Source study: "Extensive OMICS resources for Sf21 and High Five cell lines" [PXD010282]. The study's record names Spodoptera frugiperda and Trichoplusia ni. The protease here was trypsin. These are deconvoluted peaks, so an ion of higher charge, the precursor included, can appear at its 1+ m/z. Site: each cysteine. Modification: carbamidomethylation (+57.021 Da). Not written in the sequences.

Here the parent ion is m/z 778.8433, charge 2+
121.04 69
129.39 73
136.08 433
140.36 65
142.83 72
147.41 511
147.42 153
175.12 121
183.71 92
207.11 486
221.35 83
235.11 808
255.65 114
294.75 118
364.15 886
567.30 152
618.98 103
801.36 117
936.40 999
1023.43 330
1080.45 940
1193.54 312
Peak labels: 936.40 (y8); 1023.43 (y9); 1080.45 (y10); 1193.54 (y11); 235.11 (b2); 364.15 (b3); 207.11 (a2); 136.08 (imm(Y))
Putative IDs: {"YAEIGSPDSTEEMK": "high"}
Modified residues: none
Molecular formula: C65H101N15O27S
Monoisotopic mass: 1555.6712 Da
Intensity explained: 74%
Backbone bonds with an ion: 5 of 13
Neutral mass: 1555.672 Da
Order not fixed by the main ion series: Y1-A2, P7-K14